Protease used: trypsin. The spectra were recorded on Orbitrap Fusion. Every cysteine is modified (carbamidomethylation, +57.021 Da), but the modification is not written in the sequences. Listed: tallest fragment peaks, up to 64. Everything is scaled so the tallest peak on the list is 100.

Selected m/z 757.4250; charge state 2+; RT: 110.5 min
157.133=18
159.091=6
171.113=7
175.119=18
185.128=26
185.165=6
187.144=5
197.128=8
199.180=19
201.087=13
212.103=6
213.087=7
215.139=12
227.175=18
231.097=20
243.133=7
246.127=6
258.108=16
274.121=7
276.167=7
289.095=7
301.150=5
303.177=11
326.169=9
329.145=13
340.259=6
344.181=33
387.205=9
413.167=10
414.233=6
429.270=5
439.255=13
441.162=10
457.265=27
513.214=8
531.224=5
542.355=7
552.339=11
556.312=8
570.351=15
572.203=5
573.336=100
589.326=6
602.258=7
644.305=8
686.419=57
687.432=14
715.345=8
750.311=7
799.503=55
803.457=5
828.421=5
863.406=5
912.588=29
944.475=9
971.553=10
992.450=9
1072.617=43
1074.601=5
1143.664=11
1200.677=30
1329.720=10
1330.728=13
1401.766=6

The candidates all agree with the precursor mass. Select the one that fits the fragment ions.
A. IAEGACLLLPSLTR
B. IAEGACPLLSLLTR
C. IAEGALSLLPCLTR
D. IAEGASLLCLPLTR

Candidate A: IAEGACLLLPSLTR. Matched b and y ions by option: 14 for A, 9 for B, 7 for C and 7 for D.

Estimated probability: 0.99
What each peak is:
m/z 157.133: a2
m/z 175.119: y1
m/z 185.128: b2
m/z 187.144: internal LT-CO
m/z 197.128: internal LT-H2O
m/z 199.180: internal LL-CO
m/z 201.087: internal AE
m/z 215.139: internal LT
m/z 227.175: internal LL
m/z 246.127: internal CL-CO
m/z 258.108: internal AEG
m/z 274.121: internal CL
m/z 276.167: y2
m/z 289.095: internal GAC
m/z 329.145: internal AEGA
m/z 340.259: internal LLL
m/z 387.205: internal CLL
m/z 556.312: y5-NH3
m/z 573.336: y5
m/z 602.258: b6
m/z 686.419: y6
m/z 715.345: b7
m/z 799.503: y7
m/z 828.421: b8
m/z 912.588: y8
m/z 1072.617: y9
m/z 1143.664: y10
m/z 1200.677: y11
m/z 1329.720: y12
m/z 1330.728: y12+i